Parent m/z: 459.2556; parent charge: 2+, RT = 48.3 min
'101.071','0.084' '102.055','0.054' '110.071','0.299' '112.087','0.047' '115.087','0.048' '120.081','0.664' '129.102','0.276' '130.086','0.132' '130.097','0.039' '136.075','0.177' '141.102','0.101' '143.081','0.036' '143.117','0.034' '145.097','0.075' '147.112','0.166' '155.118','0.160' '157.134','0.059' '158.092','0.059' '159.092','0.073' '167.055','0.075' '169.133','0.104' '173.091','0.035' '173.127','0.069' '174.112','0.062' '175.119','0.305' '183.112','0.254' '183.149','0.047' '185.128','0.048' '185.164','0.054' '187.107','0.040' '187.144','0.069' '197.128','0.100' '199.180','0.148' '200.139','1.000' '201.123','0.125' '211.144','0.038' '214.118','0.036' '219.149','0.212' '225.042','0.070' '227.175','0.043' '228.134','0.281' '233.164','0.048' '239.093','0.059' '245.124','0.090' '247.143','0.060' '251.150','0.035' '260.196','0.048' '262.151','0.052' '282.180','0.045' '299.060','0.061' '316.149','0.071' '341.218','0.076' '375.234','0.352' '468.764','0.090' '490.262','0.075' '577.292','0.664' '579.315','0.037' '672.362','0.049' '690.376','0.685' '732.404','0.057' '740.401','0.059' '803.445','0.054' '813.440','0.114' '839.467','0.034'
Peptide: NLISDISR
Probability correct: 0.99
Alternatives: none in contention
Modified residues: none | Elemental formula: C38H68N12O14 | Error: -1.2 ppm | Share of listed intensity explained: 51%
Labelled peaks:
* 175.119 = y(1)
* 262.151 = y(2)
* 375.234 = y(3)
* 490.262 = y(4)
* 577.292 = y(5)
* 690.376 = y(6)
* 228.134 = b(2)
* 341.218 = b(3)
* 158.092 = y(1)-NH3
* 245.124 = y(2)-NH3
* 672.362 = y(6)-H2O
* 200.139 = a(2)
* 173.127 = IS-CO internal
* 183.112 = IS-H2O internal
* 199.180 = LI-CO internal
* 201.123 = IS internal
* 227.175 = LI internal
* 316.149 = ISD internal
* 112.087 = immonium R-NH3

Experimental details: The specimen is from Drosophila melanogaster. The enzyme used for digestion was trypsin. Instrument used: Q Exactive. Fragmentation used: HCD.